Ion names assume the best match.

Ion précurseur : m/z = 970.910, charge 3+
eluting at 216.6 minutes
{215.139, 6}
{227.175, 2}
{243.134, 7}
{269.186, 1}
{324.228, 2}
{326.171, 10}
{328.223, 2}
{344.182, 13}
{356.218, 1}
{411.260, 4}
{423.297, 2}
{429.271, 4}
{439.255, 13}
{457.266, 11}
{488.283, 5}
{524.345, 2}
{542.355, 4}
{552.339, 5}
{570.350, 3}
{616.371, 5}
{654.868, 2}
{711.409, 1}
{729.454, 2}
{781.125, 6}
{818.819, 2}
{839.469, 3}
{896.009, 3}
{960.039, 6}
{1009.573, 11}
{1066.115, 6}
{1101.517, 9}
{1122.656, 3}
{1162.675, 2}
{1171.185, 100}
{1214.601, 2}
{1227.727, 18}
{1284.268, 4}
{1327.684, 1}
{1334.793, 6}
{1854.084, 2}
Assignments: 215.139: a(2); 227.175: internal IL; 243.134: b(2); 324.228: internal ILP; 326.171: b(3)-18; 328.223: internal TIL; 344.182: b(3); 423.297: internal PLLV; 429.271: a(4); 439.255: b(4)-18; 457.266: b(4); 488.283: y(4); 542.355: a(5); 552.339: b(5)-18; 570.350: b(5); 654.868: y(11)^2; 711.409: y(12)^2; 839.469: y(14)^2; 896.009: y(15)^2; 960.039: y(16)^2; 1009.573: y(17)^2; 1066.115: y(18)^2; 1122.656: y(19)^2; 1162.675: y(20)-17^2; 1171.185: y(20)^2; 1227.727: y(21)^2; 1284.268: y(22)^2; 1334.793: y(23)^2
Match: LETILPLLVQLQQLPIRLPEDEALR
Assignment confidence: very high
Modifications: none
Elemental formula: C133H228N34O38
Calculated mass: 2909.6954 Da
Share of listed intensity explained: 87%
Protein's organism: Drosophila melanogaster
Measured neutral mass: 2909.708 Da
Order not fixed by the main ion series: L1-E2, P15-D21, E22-R25

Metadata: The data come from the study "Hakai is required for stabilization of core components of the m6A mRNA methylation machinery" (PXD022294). In terms of species, the sample is from Drosophila melanogaster. Conditions of this sample: strain: S2R+; material: cells; genotype: control knockdown (lacZ dsRNA). enzyme=trypsin. Instrument used: Q Exactive Plus. Fragmentation used: HCD.